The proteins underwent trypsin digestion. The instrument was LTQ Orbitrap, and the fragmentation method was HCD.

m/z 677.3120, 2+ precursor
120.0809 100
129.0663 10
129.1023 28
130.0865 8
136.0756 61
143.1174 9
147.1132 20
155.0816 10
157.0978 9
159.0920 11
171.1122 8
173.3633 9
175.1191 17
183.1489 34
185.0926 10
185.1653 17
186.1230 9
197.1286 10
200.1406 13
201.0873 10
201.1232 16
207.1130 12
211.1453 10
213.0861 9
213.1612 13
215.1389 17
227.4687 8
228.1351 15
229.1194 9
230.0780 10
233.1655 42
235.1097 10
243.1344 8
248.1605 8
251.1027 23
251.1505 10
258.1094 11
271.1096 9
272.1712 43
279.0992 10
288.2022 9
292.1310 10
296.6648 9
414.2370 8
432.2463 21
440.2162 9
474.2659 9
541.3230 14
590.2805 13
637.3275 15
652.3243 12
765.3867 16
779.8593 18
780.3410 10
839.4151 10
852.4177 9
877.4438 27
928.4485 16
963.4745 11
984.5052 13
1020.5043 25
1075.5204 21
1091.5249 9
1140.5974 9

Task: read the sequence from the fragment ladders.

The precursor, m/z 677.3120 with charge state 2+, has neutral mass 1352.609 Da.

y series, reading in from the C-terminus, initial value water plus a proton (19.018):
y1 175.1191: +156.1013 = R
y2 288.2022: +113.0831 = L/I
y 474.2659: +186.0637 = a gap that may be W, or A + D, or E + G (this step gives no order)
y 637.3275: +163.0616 = Y
y 765.3867: +128.0592 = Q
y 928.4485: +163.0618 = Y
y 1075.5204: +147.0719 = F
MH+ exceeds the last y ion by 278.10, corresponding to a gap that may be D + Y, or F + M (this step gives no order)

What the steps support is [278.10]FYQY[186.0637]LR; they leave the rest open. Read L as L or I.

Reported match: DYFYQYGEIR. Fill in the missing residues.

DY accounts for the 278.10 gap (calc. 278.090).
GE accounts for the 186.0637 gap (calc. 186.064).
Peptide mass: 1352.604 Da (calculated).

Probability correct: 99%
Explained peaks: imm. F 120.0809 | imm. Y 136.0756 | y1 175.1191 | a2 251.1027 | b2 279.0992 | y2 288.2022 | y4 474.2659 | y5 637.3275 | y6 765.3867 | y7 928.4485 | y8 1075.5204